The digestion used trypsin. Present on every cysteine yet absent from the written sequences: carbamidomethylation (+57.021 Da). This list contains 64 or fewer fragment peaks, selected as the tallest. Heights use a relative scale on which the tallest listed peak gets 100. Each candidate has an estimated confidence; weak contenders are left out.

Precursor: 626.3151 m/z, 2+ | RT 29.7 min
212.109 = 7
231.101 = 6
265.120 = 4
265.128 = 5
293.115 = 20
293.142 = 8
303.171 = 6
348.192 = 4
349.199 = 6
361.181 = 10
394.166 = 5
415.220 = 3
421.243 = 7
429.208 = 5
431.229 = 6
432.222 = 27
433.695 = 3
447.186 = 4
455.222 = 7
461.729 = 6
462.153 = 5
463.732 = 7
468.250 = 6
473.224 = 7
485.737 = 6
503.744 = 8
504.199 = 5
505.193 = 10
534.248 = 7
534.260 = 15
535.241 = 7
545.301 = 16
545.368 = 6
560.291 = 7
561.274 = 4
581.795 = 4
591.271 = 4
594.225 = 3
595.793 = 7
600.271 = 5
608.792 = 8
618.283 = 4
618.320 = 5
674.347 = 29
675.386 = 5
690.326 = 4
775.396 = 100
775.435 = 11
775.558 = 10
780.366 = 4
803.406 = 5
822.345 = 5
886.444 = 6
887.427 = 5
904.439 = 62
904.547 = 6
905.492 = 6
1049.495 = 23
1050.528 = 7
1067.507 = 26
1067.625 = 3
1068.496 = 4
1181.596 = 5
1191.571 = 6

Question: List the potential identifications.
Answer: ALYETELADAR
ID confidence: 0.99

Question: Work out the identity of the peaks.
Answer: 775.396 y7, 904.439 y8, 674.347 y6, 432.222 y4, 1067.507 y9, 1049.495 y9-H2O, 293.115 internal YE, 545.301 y5, 534.260 y9^2, 361.181 y3, 473.224 internal ETEL, 581.795 y10-H2O^2, 348.192 b3, 265.120 internal YE-CO, 415.220 internal TELA